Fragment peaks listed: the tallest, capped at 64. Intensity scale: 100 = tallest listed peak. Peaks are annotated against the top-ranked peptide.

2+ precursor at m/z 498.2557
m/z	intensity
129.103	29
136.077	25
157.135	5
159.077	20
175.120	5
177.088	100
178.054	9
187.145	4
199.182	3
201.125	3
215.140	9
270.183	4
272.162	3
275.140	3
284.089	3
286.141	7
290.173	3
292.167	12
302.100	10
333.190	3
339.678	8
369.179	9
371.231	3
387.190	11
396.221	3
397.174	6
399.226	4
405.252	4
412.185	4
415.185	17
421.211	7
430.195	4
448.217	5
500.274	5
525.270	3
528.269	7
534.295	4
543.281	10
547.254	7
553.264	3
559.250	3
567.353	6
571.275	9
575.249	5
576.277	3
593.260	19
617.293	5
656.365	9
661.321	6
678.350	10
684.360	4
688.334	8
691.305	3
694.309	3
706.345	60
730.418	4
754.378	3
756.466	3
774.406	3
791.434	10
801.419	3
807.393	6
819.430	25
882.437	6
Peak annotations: 177.088 [y2], 706.345 [b6], 819.430 [b7], 136.077 [Imm-Y], 159.077 [y2-H2O], 593.260 [b5], 415.185 [EGDI internal], 292.167 [b2], 791.434 [a7], 678.350 [a6], 302.100 [EGD internal], 215.140 [IT internal], 688.334 [b6-H2O], 286.141 [GDI internal], 421.211 [b3], 575.249 [b5-H2O], 500.274 [y5-H2O], 399.226 [GDII internal], 430.195 [KEGD internal], 187.145 [IT-CO internal], 801.419 [b7-H2O], 272.162 [y3-H2O], 284.089 [EGD-H2O internal], 275.140 [b2-NH3], 290.173 [y3]
Interpretation: YKEGDIITG (prob. 0.99)
Modifications: none
Elemental formula: C44H70N10O16
Precursor mass error: -0.3 ppm
Matched intensity: 63%
Observed mass: 994.497 Da
Cleavage: one end was not made by the enzyme
Order not shown by the fragments: Y1-K2, G4-D5, T8-G9

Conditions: The sample derives from Candidatus Kuenenia stuttgartensis. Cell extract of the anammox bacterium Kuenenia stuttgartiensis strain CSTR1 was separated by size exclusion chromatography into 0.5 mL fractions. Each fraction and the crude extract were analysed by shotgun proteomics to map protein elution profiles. Digestion protease: trypsin. MS2 spectra: HCD, acquired on Orbitrap Fusion.